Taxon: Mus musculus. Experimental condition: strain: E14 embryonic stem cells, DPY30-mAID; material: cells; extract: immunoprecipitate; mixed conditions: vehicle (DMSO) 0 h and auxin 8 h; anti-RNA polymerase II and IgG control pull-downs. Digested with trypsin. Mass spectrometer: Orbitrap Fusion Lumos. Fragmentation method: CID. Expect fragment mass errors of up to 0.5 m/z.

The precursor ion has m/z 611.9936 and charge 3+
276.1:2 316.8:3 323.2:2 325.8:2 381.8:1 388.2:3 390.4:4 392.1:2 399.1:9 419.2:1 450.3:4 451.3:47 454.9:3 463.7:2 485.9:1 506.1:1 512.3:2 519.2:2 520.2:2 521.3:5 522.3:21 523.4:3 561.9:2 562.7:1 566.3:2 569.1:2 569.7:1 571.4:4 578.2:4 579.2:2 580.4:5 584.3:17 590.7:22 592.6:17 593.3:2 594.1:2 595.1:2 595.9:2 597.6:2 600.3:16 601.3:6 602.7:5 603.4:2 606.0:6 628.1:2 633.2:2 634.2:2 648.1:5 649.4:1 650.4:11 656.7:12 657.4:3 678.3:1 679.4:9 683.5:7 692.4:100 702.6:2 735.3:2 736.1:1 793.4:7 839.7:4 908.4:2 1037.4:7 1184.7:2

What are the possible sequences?
(tmtpro)-NFINDEM(ox)QAK(tmtpro)
Chance of being right: 0.99

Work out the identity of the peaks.
y_1 451.3
y_2 522.3
y_3 650.4
y_3^2 325.8
y_4^2 399.1
y_5^2 463.7
y_6^2 521.3
y_7^2 578.2
b_3 679.4
b_4 793.4
b_5 908.4
b_6 1037.4
b_6^2 519.2
b_7^2 592.6
b_8^2 656.7
b_9^2 692.4
b_9-H2O^2 683.5
b_7-H2O^2 or b_7-NH3^2 584.3
y_2 13C 523.4

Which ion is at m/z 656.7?
The ion b_8^2 accounts for m/z 656.7: the first 8 residues (NFINDEMQ), charge 2+.

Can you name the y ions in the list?
y1, y2, y3, y4, y5, y6 and y7.